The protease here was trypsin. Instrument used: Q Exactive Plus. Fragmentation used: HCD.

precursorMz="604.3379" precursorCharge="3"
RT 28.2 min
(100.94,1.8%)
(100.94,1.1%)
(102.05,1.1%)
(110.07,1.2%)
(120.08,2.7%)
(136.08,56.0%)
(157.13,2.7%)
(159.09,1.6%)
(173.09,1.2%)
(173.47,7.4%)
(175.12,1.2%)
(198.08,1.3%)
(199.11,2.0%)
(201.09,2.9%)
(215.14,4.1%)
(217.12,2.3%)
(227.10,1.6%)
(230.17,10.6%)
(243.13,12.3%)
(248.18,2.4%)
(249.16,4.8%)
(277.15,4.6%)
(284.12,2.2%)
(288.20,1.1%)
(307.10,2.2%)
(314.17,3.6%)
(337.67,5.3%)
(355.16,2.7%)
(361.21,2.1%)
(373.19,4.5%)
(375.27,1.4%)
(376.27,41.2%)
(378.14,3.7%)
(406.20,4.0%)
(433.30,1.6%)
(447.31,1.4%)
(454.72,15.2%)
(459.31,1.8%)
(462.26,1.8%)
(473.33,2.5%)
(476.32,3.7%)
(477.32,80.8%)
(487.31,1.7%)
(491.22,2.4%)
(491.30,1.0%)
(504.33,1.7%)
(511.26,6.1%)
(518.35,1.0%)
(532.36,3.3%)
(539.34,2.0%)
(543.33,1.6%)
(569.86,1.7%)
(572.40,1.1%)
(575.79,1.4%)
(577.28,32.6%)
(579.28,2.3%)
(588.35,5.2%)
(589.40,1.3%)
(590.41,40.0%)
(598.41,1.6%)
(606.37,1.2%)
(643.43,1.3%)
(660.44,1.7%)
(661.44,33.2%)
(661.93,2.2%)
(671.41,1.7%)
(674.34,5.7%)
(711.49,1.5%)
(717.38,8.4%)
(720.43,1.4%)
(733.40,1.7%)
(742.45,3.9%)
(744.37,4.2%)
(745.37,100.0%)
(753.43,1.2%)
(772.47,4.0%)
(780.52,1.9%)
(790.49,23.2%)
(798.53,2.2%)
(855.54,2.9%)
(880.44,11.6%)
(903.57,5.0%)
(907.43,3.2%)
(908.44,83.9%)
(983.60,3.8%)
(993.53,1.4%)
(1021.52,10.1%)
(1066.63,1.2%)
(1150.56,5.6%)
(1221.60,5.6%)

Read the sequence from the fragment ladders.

A neutral mass of 1809.992 Da follows from the precursor at m/z 604.3379 with charge 3+.

Reading from the C-terminal end, the y series starts at water plus a proton (19.018):
y1 376.27: +357.25 = K(+229.16)
y2 477.32: +101.05 = T
y3 590.41: +113.09 = L/I
y4 661.44: +71.03 = A
y5 790.49: +129.05 = E
y6 903.57: +113.08 = L/I
y7 1066.63: +163.06 = Y
Last y ion to MH+: 744.37 = an open gap

The b-ion series, read from the N-terminus, with a start of 1.007 (one proton):
b1 361.21: +360.20 = M with the terminal +229.16
b2 462.26: +101.05 = T
b3 577.28: +115.02 = D
b4 674.34: +97.06 = P
b5 745.37: +71.03 = A
b6 908.44: +163.07 = Y
b7 1021.52: +113.08 = L/I
b8 1150.56: +129.04 = E
b9 1221.60: +71.04 = A
How far from the last b ion to MH+ minus water? 571.39 = an open gap

The peptide comes out as [TMT6plex]-MTDPAYLEAITK[TMT6plex], calculated mass 1809.995 Da. Telling L from I takes more than these masses.

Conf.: firm
Assignments: 102.05: immonium E, 136.08: immonium Y, 173.09: int. EA-CO, 201.09: int. EA, 215.14: int. IT, 230.17: cleaved tag, 243.13: int. LE, 249.16: int. YL-CO, 277.15: int. YL, 284.12: int. DPA, 314.17: int. LEA, 361.21: b1, 376.27: y1, 406.20: int. YLE, 459.31: y2-H2O, 462.26: b2, 477.32: y2, 572.40: y3-H2O, 577.28: b3, 590.41: y3, 643.43: y4-H2O, 661.44: y4, 674.34: b4, 717.38: a5, 745.37: b5, 772.47: y5-H2O, 790.49: y5, 880.44: a6, 903.57: y6, 908.44: b6, 993.53: a7, 1021.52: b7, 1066.63: y7, 1150.56: b8, 1221.60: b9